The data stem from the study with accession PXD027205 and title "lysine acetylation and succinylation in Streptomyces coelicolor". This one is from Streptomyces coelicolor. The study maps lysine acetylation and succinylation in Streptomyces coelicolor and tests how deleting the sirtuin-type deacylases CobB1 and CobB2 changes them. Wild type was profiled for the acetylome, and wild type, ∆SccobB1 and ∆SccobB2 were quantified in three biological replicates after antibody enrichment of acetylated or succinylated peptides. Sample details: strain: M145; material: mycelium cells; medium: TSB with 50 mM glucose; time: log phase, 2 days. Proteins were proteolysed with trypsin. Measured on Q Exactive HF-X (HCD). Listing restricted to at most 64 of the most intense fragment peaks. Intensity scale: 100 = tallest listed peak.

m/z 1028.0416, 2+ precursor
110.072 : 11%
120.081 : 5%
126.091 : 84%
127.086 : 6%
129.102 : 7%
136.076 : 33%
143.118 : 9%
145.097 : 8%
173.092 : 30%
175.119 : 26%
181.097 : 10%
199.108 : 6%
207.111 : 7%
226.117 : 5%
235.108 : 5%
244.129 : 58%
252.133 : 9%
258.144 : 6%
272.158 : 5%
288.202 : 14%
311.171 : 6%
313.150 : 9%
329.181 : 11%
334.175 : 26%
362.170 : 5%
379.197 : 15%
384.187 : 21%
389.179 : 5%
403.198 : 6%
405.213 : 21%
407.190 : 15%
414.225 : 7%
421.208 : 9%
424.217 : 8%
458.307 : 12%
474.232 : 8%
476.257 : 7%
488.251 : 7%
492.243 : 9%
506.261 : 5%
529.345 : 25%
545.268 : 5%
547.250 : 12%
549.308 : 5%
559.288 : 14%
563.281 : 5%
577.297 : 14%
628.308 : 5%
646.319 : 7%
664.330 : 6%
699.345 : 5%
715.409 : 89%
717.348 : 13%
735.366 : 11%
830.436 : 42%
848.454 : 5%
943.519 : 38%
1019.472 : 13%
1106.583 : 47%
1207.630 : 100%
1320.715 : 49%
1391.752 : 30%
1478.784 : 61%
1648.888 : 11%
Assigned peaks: 175.119 = y1 | 288.202 = y2 | 458.307 = y4 | 529.345 = y5 | 715.409 = y7 | 830.436 = y8 | 943.519 = y9 | 1106.583 = y10 | 1207.630 = y11 | 1320.715 = y12 | 1391.752 = y13 | 1478.784 = y14 | 1648.888 = y15 | 173.092 = b2 | 244.129 = b3 | 407.190 = b4 | 577.297 = b5 | 664.330 = b6 | 735.366 = b7 | 848.454 = b8 | 699.345 = b13 2+ | 226.117 = b3-H2O | 389.179 = b4-H2O | 559.288 = b5-H2O | 646.319 = b6-H2O | 717.348 = b7-H2O | 145.097 = a2 | 379.197 = a4 | 207.111 = int(AY-CO) | 235.108 = int(AY) | 258.144 = int(K[+42.0106]S) | 272.158 = int(SAI) | 311.171 = int(K[+42.0106]SA-H2O) | 329.181 = int(K[+42.0106]SA) | 334.175 = int(YK[+42.0106]) | 403.198 = int(YK[+42.0106]S-H2O) | 405.213 = int(AYK[+42.0106]) | 421.208 = int(YK[+42.0106]S) | 492.243 = int(AYK[+42.0106]S) | 126.091 = immonium K(ac)-NH3 | 136.076 = immonium Y | 143.118 = immonium K(ac)
Interpretation: TAAYK[+42.0106]SAITYLDGEAGILR (prob. 99%)
Molecular formula: C92H147N23O30
Monoisotopic mass: 2054.0684 Da
Precursor error: +0.1 ppm
Protein: Citrate synthase (citA, Q9R339)
Location: 50-68
Taxon: Streptomyces coelicolor
Observed mass: 2054.069 Da
Order taken from the database: T1-A2, G16-I17